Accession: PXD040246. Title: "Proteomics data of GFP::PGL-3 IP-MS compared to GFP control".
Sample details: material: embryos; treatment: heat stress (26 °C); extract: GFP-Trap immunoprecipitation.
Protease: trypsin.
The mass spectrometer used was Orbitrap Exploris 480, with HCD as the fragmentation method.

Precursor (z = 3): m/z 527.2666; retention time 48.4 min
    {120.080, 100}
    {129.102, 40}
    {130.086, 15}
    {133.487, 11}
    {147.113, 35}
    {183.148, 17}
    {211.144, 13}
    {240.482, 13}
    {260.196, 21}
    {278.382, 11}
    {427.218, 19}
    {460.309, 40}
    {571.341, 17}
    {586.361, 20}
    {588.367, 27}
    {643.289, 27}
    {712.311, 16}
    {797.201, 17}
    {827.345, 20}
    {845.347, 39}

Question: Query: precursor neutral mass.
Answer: Using (m/z − 1.00728) × 3, the mass is 1578.778 Da.

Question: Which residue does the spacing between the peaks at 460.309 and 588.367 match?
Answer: The interval measures 128.058 and matches glutamine (Q), residue mass 128.059.

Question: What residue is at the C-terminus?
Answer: K, that is, lysine.

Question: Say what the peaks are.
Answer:
y(1) +K: 147.113
y(2) +L: 260.196
y(4) +SL: 460.309
y(5) +Q: 588.367
b(4): 427.218
b(6) +TD: 643.289
b(8) +SD: 845.347
y(1)-H2O: 129.102
y(1)-NH3: 130.086
y(5)-NH3: 571.341
b(7)-H2O: 712.311
b(8)-H2O: 827.345
PI-CO internal: 183.148
PI internal: 211.144
immonium F: 120.080

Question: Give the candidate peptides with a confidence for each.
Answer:
1. TPIDTDSDFQSLLK	very strong